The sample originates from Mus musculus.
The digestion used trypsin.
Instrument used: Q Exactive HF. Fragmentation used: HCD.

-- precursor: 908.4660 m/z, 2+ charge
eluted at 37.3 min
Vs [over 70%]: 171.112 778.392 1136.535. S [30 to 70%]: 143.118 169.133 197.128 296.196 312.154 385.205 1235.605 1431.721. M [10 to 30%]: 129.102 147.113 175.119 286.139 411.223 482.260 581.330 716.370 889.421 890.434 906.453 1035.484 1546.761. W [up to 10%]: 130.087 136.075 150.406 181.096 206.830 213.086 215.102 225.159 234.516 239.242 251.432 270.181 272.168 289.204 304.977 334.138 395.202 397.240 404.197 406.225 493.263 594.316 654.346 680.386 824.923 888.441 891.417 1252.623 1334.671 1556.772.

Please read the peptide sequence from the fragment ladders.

Neutral mass 1814.917 Da (precursor m/z 908.4660, 2+).

The y ladder begins at 19.018 (water plus a proton) and is read from the C-terminus:
y1 147.113: +128.095 = K
y(n) 406.225: +259.112 = possibly C(+57.02) + V, or M + Q
y(n) 493.263: +87.038 = S
y(n) 594.316: +101.053 = T
y(n) 778.392: +184.076 = possibly P + S
y(n) 906.453: +128.061 = Q
y(n) 1035.484: +129.031 = E
y(n) 1136.535: +101.051 = T
y(n) 1235.605: +99.070 = V
y(n) 1334.671: +99.066 = V
y(n) 1431.721: +97.050 = P
y(n) 1546.761: +115.040 = D
Interval from the last y ion to the full peptide (MH+): 269.16 = a gap (residues unknown)

b ions in order from the N-terminus, measured from a proton (1.007):
b2 171.112: +170.105 = possibly A + V, or G + L/I
b3 270.181: +99.069 = V
b4 385.205: +115.024 = D
b5 482.260: +97.055 = P
b6 581.330: +99.070 = V
b7 680.386: +99.056 = V

These singly charged ions give only part of the sequence: [170.105]VDPVVTEQ[184.076]TS[259.112]K.

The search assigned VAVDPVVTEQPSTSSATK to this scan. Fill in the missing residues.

Gap 170.105 -> VA (170.106)
Gap 184.076 -> PS (184.085)
Gap 259.112 -> SAT (259.117)
Calculated mass 1814.926 Da; observed 1814.917 Da.

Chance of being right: 99%
Assigned peaks: 778.39 (y8) | 171.11 (b2) | 1136.54 (y11) | 1431.72 (y14) | 1235.61 (y12) | 197.13 (internal PV) | 169.13 (internal PV-CO) | 312.15 (internal VDP) | 143.12 (a2) | 296.20 (internal PVV) | 385.21 (b4) | 1035.48 (y10) | 286.14 (internal AVD) | 411.22 (internal VDPV) | 581.33 (b6) | 716.37 (y14^2) | 889.42 (y9-NH3) | 906.45 (y9) | 482.26 (b5) | 1546.76 (y15) | 147.11 (y1) | 129.10 (y1-H2O) | 654.35 (internal PVVTEQ) | 493.26 (y5) | 213.09 (internal DP) | 215.10 (internal VD) | 270.18 (b3) | 130.09 (y1-NH3) | 680.39 (b7) | 1334.67 (y13) | 594.32 (y6) | 397.24 (internal PVVT) | 406.23 (y4) | 888.44 (y9-H2O)